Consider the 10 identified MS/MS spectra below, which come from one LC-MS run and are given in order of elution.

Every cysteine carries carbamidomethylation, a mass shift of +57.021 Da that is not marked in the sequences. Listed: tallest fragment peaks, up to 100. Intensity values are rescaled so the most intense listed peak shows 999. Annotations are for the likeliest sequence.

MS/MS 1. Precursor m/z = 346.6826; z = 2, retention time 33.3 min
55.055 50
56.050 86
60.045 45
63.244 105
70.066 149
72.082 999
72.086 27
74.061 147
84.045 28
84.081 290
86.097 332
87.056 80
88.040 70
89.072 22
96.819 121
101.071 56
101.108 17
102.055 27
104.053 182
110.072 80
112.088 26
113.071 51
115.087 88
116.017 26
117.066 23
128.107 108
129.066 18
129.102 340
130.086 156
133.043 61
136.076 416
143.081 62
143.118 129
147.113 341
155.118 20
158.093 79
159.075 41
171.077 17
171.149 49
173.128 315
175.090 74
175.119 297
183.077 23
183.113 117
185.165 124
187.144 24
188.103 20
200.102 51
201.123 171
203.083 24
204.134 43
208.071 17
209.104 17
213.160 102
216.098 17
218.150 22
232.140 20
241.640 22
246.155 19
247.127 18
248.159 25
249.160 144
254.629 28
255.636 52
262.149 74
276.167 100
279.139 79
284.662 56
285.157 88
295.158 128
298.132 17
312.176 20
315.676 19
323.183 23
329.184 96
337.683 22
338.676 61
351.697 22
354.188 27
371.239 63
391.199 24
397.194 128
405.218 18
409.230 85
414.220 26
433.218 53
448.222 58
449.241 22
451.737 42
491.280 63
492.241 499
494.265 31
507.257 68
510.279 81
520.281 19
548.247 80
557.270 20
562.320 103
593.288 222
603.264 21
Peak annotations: 147.113: y1+ +K, 449.241: y5+, 520.281: y6+ +A, 129.102: y1-H2O+, 130.086: y1-NH3+, 74.061: a1+, 337.683: precursor-H2O++, 60.045: Imm-S, 84.081: Imm-K-NH3, 101.108: Imm-K
ID: TAATGGSK (confidence 0.90)
Elemental formula: C27H49N9O12 | Precursor mass error: +0.8 ppm | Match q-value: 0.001 | Precursor neutral mass: 691.351 Da

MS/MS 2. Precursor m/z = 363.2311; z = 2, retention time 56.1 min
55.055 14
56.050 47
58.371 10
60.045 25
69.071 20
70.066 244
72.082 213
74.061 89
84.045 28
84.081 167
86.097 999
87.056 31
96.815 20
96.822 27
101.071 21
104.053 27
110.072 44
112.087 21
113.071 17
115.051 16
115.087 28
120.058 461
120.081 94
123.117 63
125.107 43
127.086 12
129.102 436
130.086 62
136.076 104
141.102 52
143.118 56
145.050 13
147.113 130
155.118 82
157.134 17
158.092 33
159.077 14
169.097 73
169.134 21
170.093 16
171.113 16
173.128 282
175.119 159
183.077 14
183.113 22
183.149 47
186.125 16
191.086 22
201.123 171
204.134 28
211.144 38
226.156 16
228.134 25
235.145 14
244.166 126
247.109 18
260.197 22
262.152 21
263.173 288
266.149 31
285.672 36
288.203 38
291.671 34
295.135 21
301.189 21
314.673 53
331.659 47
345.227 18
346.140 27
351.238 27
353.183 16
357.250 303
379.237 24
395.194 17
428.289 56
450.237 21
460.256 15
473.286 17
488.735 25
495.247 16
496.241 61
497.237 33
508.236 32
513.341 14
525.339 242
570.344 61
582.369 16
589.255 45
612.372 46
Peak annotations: 147.113: y1+ +K, 260.197: y2+ +I, 357.250: y3+ +P, 428.289: y4+ +A, 525.339: y5+ +P, 263.173: y5++, 612.372: y6+ +S, 201.123: b2+ +LS, 129.102: y1-H2O+, 130.086: y1-NH3+, 183.113: b2-H2O+, 173.128: a2+, 141.102: int(PA-CO), 169.097: int(PA), 183.149: int(PI-CO), 211.144: int(PI), 266.149: int(PAP), 353.183: int(SPAP), 379.237: int(PAPI), 60.045: Imm-S, 70.066: Imm-P, 84.081: Imm-K-NH3, 86.097: Imm-L/I
ID: LSPAPIK (confidence 0.99)
Elemental formula: C34H60N8O9 | Precursor mass error: -0.9 ppm | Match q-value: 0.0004 | Precursor neutral mass: 724.448 Da

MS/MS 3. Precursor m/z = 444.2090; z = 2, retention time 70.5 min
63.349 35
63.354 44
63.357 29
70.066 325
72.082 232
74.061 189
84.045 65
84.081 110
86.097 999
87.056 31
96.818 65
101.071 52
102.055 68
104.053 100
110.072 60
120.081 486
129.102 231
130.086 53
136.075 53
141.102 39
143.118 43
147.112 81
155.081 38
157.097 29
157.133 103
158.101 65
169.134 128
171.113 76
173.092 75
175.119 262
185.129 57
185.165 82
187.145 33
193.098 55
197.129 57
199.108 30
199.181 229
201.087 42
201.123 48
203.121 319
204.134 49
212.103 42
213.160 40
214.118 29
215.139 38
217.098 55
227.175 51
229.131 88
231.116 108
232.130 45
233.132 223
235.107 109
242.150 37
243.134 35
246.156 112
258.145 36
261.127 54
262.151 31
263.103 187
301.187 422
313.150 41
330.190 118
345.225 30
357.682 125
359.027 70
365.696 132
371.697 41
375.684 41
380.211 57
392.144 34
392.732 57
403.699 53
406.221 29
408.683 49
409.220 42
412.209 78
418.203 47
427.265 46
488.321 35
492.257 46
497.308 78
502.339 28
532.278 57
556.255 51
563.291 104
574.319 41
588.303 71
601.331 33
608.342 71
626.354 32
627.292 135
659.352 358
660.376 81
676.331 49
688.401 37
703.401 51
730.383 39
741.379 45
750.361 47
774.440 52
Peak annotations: 175.119: y1+ +R, 262.151: y2+ +S, 409.220: y3+ +F, 556.255: y4+ +M[Oxidation], 627.292: y5+ +A, 261.127: b2+ +M[Oxidation]L, 492.257: y4-CH4SO+, 563.291: y5-CH4SO+, 197.129: b2-CH4SO+, 233.132: a2+, 412.209: precursor-CH4SO++, 86.097: Imm-L/I, 104.053: Imm-M, 120.081: Imm-F
ID: M[Oxidation]LAM[Oxidation]FSR (confidence 0.99)
Elemental formula: C37H62N10O11S2 | Precursor mass error: -0.7 ppm | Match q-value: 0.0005 | Precursor neutral mass: 886.403 Da

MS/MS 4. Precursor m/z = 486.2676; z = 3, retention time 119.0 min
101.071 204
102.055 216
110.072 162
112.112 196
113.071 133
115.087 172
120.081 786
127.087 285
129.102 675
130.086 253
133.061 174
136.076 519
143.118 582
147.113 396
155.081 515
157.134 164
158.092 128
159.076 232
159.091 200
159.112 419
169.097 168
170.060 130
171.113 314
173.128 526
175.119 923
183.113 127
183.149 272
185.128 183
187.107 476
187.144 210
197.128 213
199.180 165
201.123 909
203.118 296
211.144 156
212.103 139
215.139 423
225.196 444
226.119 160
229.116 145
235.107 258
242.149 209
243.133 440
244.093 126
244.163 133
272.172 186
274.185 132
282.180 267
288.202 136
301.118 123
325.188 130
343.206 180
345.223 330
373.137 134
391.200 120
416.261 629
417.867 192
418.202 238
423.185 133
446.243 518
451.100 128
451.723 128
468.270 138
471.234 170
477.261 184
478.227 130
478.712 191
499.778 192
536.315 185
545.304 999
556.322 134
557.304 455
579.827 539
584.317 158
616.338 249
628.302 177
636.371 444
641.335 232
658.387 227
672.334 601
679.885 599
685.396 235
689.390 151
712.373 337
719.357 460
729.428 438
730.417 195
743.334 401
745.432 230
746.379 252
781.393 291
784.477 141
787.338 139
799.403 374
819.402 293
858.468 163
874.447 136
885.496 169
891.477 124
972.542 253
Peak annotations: 175.119: y1+ +R, 274.185: y2+ +V, 345.223: y3+ +A, 416.261: y4+ +A, 545.304: y5+ +E, 658.387: y6+ +L, 471.234: b4+, 584.317: b5+ +L, 641.335: b6+ +G, 712.373: b7+ +A, 799.403: b8+ +S, 158.092: y1-NH3+, 781.393: b8-H2O+, 391.200: b8-H2O++, 556.322: a5+, 101.071: Imm-Q, 102.055: Imm-E
ID: GRQELGASLEAAVR (confidence 0.99)
Elemental formula: C60H105N21O21 | Precursor mass error: +1.1 ppm | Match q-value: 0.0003 | Precursor neutral mass: 1455.781 Da

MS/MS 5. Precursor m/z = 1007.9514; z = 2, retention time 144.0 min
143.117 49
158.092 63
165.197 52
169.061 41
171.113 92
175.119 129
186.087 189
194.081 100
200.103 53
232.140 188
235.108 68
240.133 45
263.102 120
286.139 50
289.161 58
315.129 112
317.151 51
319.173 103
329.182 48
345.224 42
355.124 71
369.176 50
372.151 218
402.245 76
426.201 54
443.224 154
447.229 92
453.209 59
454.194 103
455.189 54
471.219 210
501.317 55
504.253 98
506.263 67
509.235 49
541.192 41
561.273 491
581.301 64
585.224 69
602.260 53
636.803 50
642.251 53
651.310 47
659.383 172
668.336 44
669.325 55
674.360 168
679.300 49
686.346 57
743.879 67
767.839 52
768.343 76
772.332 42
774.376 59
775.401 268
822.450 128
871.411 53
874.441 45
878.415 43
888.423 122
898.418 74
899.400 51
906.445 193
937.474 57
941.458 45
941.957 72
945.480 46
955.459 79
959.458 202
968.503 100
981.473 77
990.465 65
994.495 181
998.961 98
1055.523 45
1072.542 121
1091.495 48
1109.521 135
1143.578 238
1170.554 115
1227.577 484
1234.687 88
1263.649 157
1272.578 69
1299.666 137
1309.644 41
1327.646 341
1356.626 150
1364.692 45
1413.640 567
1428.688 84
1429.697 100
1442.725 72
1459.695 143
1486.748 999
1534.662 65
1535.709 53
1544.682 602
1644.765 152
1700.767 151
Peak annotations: 175.119: y1+ +R, 232.140: y2+ +G, 447.229: y4+ +SQ, 504.253: y5+ +G, 561.273: y6+ +G, 674.360: y7+ +I, 775.401: y8+ +T, 906.445: y9+ +M, 1170.554: y11+ +YT, 1227.577: y12+ +G, 1356.626: y13+ +E, 1413.640: y14+ +G, 1544.682: y15+ +M, 1700.767: y17+ +GV, 186.087: b2+ +NA, 315.129: b3+ +E, 372.151: b4+ +G, 471.219: b5+ +V, 602.260: b6+ +M, 990.465: y10-NH3+, 169.061: b2-NH3+, 355.124: b4-NH3+, 453.209: b5-H2O+, 454.194: b5-NH3+, 642.251: b7-NH3+, 158.092: a2+, 443.224: a5+, 143.117: int(IG-CO), 171.113: int(IG), 286.139: int(EGV), 329.182: int(TIGG)
ID: NAEGVMGEGYTMTIGGSQGR (confidence 0.99)
Elemental formula: C81H131N25O31S2 | Precursor mass error: -0.1 ppm | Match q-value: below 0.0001 | Precursor neutral mass: 2013.888 Da
Probably co-isolated: AGQTNLTPQFM[Oxidation]QVYVSGR [z=2] - 319.173: y3+, 581.301: y5+, 686.346: b7+, 955.459: y8+, 1327.646: y11+, 1428.688: y12+

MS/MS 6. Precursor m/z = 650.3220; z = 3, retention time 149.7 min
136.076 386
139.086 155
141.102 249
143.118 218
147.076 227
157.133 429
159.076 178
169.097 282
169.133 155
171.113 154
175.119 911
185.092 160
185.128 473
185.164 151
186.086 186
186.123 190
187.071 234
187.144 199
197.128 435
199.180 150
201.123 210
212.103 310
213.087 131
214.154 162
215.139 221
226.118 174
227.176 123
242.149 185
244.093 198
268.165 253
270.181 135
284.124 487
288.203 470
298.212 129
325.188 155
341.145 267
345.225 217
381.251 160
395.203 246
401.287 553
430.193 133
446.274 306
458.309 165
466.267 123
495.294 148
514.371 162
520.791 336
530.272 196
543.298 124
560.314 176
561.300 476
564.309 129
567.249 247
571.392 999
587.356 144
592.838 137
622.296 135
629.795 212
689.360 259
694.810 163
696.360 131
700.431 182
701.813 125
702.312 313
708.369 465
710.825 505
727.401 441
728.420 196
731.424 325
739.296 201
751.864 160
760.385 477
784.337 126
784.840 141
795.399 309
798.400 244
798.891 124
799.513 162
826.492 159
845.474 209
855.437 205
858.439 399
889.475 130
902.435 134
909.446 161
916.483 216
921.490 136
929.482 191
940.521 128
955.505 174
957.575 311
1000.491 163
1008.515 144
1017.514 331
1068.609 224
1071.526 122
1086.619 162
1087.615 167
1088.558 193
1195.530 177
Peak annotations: 147.076: y2+ +AG, 430.193: y5+ +PAD, 169.097: b2+ +AP, 268.165: b3+ +V, 381.251: b4+ +L, 495.294: b5+ +N, 696.360: b13++, 760.385: b14++ +Q, 244.093: y3-H2O+, 751.864: b14-NH3++, 141.102: a2+
ID: APVLNLQTSGSHWQPADAG (confidence 0.90)
Elemental formula: C85H129N25O28 | Precursor mass error: +0.1 ppm | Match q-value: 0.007 | Precursor neutral mass: 1947.944 Da

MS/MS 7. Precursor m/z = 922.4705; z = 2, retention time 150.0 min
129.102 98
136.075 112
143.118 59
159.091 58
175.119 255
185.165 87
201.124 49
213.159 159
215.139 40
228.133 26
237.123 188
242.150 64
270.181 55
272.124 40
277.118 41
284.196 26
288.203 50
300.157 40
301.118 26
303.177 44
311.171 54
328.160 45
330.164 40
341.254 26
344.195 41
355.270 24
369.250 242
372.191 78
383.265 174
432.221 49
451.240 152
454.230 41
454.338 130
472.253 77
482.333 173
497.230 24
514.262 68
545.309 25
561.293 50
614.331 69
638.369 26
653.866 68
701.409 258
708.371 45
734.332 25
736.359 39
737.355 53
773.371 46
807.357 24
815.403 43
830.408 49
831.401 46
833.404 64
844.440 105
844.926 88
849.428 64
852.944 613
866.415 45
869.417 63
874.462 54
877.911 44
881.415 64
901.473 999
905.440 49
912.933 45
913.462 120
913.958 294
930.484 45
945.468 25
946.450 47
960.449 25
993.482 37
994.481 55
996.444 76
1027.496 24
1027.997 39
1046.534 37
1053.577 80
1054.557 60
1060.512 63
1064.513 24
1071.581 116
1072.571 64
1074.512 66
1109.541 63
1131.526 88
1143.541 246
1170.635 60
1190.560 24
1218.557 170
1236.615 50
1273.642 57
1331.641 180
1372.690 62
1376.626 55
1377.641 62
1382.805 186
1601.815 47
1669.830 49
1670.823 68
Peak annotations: 175.119: y1+ +R, 288.203: y2+ +L, 701.409: y5+ +LNW, 930.484: y7+ +ND, 1372.690: y12+, 472.253: b4+, 815.403: b8+, 1143.541: b11+ +VND, 1669.830: b15+, 913.462: precursor-H2O++, 913.958: precursor-NH3++, 159.091: Imm-W, 1670.823: b15+ M+1
ID: SRVESGQAVNDLNWLR (confidence 0.90)
Elemental formula: C78H126N26O26 | Precursor mass error: -3.9 ppm | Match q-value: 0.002 | Precursor neutral mass: 1842.926 Da

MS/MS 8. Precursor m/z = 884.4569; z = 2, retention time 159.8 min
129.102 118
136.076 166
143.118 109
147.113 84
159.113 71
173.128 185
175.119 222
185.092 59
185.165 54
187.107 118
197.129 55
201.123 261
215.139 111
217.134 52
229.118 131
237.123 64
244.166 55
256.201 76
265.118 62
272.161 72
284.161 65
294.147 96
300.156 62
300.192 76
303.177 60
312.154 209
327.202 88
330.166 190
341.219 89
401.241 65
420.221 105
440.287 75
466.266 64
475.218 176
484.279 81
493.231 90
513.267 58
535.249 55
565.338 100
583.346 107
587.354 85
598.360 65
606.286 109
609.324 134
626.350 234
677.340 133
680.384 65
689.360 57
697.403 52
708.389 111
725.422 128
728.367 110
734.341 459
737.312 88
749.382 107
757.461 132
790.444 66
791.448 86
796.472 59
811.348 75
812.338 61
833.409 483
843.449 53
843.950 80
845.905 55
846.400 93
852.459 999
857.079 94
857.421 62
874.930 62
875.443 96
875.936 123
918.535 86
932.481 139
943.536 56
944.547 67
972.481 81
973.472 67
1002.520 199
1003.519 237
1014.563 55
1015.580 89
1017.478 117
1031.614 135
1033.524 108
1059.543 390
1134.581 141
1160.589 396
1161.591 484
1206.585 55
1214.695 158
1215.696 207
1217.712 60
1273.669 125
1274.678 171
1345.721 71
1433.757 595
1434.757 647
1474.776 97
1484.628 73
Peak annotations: 147.113: y1+ +K, 294.147: y2+ +M[Oxidation], 737.312: y6+, 1031.614: b9+, 1345.721: b12+ +GQE, 1474.776: b13+ +E, 129.102: y1-H2O+, 1014.563: b9-NH3+, 852.459: precursor-CH4SO++, 875.443: precursor-H2O++, 875.936: precursor-NH3++
ID: RVFPFTAVIGQEEM[Oxidation]K (confidence 0.90)
Elemental formula: C80H126N20O23S | Precursor mass error: -1.9 ppm | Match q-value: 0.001 | Precursor neutral mass: 1766.899 Da
Probably co-isolated: DLTYLTGPDLSSTVQR [z=2] - 175.119: y1+, 229.118: b2+, 303.177: y2+, 330.166: b3+, 493.231: b4+, 790.444: y7+, 1002.520: y9+, 1059.543: y10+, 1160.589: y11+, 1273.669: y12+

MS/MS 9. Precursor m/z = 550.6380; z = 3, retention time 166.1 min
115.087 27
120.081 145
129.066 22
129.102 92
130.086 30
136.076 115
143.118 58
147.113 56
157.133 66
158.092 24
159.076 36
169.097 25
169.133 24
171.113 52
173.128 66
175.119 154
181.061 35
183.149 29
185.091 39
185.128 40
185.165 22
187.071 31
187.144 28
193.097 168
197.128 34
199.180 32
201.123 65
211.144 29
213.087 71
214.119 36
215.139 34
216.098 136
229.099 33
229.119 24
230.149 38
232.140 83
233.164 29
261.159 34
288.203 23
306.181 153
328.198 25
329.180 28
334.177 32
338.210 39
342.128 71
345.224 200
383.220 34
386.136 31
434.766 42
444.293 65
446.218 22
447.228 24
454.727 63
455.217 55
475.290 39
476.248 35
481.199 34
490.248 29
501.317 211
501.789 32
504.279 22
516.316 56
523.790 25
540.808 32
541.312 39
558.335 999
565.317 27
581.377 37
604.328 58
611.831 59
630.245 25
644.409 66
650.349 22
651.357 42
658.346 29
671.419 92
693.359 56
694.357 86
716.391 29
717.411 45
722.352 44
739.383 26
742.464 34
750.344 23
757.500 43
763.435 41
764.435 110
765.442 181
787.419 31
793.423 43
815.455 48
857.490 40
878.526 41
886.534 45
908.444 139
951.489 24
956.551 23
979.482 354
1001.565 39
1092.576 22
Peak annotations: 175.119: y1+ +R, 232.140: y2+ +G, 345.224: y3+ +I, 444.293: y4+ +V, 501.317: y5+ +G, 558.335: y6+ +G, 671.419: y7+ +L, 742.464: y8+ +A, 857.490: y9+ +D, 956.551: y10+ +V, 611.831: y12++ +HE, 216.098: b2+ +SQ, 329.180: b3+ +L, 694.357: b6+ +VHE, 793.423: b7+ +V, 908.444: b8+ +D, 454.727: b8++, 979.482: b9+ +A, 490.248: b9++, 1092.576: b10+ +L, 158.092: y1-NH3+, 328.198: y3-NH3+, 541.312: y6-NH3+, 446.218: b8-NH3++, 951.489: a9+, 143.118: int(LG-CO), 157.133: int(AL-CO), 159.076: int(DA-CO), 171.113: int(LG), 185.128: int(AL), 187.071: int(DA), 201.123: int(EV-CO), 214.119: int(GGV), 229.119: int(EV)
ID: SQLVHEVDALGGVIGR (confidence 0.99)
Elemental formula: C71H120N22O23 | Precursor mass error: +1.5 ppm | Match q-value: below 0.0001 | Precursor neutral mass: 1648.892 Da

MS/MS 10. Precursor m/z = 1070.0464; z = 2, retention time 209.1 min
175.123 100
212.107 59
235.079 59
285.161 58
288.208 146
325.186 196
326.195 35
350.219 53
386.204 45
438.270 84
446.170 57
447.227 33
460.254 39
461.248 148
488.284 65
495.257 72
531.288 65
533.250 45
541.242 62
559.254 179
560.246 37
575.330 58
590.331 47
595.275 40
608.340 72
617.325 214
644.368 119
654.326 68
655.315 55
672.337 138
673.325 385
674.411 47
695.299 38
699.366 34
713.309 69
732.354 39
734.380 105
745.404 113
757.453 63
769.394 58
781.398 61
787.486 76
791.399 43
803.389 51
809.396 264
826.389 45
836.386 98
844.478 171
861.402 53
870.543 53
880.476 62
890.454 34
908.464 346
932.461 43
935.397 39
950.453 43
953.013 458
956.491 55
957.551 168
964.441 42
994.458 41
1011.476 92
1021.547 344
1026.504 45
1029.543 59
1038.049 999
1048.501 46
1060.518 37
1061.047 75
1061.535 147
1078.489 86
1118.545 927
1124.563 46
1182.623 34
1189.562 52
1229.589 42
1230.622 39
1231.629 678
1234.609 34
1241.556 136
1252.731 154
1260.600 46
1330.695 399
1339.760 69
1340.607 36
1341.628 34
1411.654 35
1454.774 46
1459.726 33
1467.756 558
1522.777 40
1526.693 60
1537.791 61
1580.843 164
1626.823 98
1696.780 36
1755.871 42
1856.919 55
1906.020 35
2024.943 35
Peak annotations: 488.284: y4+, 617.325: y5+ +E, 732.354: y6+ +D, 803.389: y7+ +A, 950.453: y8+ +F, 1118.545: y10+ +PA, 1231.629: y11+ +L, 1330.695: y12+ +V, 1467.756: y13+ +H, 734.380: y13++, 1580.843: y14+ +L, 953.013: y17++ +PNL, 446.170: b4+, 559.254: b5+ +L, 672.337: b6+ +L, 809.396: b7+ +H, 908.464: b8+ +V, 1021.547: b9+ +L, 1522.777: b14+, 495.257: b5-CH4SO+, 541.242: b5-H2O+, 608.340: b6-CH4SO+, 654.326: b6-H2O+, 655.315: b6-NH3+, 890.454: b8-H2O+, 957.551: b9-CH4SO+, 781.398: a7+, 1038.049: precursor-CH4SO++, 1061.047: precursor-H2O++, 1061.535: precursor-NH3++, 325.186: int(PNL), 350.219: int(LHV), 438.270: int(PNLL), 575.330: int(PNLLH)
ID: SM[Oxidation]PNLLHVLPAFADEAELR (confidence 0.99)
Elemental formula: C95H151N25O29S | Precursor mass error: -2.2 ppm | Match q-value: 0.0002 | Precursor neutral mass: 2138.078 Da

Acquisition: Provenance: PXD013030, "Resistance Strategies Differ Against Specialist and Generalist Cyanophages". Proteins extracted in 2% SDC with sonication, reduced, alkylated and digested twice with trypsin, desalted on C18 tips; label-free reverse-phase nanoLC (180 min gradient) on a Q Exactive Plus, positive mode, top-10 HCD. Conditions of this sample: organism: Synechococcus; treatment: uninfected. Digestion enzyme: trypsin. Ions fragmented via HCD.